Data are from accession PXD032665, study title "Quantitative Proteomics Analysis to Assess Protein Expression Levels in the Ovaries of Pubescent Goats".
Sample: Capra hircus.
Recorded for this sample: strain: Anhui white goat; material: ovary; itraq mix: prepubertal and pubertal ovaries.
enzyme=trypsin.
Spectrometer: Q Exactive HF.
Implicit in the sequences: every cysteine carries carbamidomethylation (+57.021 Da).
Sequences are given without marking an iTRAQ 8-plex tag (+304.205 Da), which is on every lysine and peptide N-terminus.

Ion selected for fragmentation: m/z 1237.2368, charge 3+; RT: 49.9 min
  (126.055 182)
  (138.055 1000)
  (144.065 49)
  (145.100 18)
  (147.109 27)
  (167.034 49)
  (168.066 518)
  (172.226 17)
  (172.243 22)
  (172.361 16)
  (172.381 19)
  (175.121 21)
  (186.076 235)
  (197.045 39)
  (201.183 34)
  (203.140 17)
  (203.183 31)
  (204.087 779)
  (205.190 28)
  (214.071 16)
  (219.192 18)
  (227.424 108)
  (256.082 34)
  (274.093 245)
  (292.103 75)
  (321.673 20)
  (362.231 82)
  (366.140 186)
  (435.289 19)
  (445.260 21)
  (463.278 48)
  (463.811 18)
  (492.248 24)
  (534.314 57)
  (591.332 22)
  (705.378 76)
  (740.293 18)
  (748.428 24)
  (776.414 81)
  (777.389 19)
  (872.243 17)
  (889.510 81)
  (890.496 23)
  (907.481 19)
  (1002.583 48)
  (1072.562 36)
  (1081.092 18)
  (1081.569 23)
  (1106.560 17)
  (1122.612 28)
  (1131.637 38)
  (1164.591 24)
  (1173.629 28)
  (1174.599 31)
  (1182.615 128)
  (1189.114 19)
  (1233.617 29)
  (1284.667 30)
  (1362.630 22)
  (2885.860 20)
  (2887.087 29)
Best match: no peptide assigned